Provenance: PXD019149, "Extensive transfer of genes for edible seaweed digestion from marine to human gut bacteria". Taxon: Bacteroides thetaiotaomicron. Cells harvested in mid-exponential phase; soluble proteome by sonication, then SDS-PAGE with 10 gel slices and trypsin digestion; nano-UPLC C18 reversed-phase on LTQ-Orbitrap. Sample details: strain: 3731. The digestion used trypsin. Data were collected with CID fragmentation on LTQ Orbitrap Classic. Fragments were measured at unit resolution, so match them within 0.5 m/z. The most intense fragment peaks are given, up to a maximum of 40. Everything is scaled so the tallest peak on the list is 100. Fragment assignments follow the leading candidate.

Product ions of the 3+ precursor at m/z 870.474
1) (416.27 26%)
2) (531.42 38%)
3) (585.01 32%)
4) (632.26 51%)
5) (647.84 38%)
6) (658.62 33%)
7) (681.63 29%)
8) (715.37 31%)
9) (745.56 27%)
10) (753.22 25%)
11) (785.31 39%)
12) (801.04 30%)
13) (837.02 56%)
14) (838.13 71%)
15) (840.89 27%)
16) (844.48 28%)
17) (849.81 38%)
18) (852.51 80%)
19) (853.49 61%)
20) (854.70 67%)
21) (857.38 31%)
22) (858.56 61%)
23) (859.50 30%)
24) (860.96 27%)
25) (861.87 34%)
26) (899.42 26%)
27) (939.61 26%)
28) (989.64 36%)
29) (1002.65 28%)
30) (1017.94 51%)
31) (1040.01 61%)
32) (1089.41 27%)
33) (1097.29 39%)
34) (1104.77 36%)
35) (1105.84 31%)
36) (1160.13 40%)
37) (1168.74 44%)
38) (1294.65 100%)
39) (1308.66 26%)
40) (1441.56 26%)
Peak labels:
416.27: y(4)
531.42: y(5) +D
632.26: y(6) +T
745.56: y(7) +L
844.48: y(8) +V
1168.74: y(11) +PNL
585.01: y(11)(2+)
658.62: y(12)(2+) +F
854.70: b(8)
1294.65: b(12)
647.84: b(12)(2+)
989.64: b(18)(2+)
1040.01: b(19)(2+) +T
939.61: y(9)-H2O
Candidates:
1. EIGLIAQEVELVFPNLVLTDPDGK (prob. 0.90)
Mods: none
Formula: C119H193N27O38
Monoisotopic mass: 2608.4000 Da
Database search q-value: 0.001
Taxon: Bacteroides thetaiotaomicron
Neutral mass: 2608.400 Da
Order not fixed by the main ion series: E1-E8, V9-V12, P14-L16, P21-K24